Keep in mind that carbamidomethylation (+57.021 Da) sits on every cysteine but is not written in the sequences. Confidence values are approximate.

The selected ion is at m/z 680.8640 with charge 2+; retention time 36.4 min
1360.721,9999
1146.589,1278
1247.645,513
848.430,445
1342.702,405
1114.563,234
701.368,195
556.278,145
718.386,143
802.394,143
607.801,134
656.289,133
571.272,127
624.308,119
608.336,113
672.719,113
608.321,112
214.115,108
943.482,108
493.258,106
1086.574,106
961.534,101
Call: ITWLERDAQTK
ID confidence: 99%
Runners-up: none
Mods: none
Elemental formula: C60H97N17O19
Calculated mass: 1359.7147 Da
Error: -0.9 ppm
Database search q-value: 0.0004
Interpreted peaks:
493.258 → b8 2+
607.801 → b10 2+
701.368 → y6-NH3
718.386 → y6
943.482 → y8-NH3
1146.589 → y9
1247.645 → y10
1360.721 → p

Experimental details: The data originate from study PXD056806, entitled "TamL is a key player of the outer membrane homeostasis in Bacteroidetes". The sample was taken from Flavobacterium johnsoniae. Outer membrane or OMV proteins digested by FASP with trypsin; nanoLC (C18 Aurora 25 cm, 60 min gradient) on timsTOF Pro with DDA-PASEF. The sample: medium: CYE medium. Enzyme used for proteolysis: trypsin. The mass spectrometer was timsTOF Pro.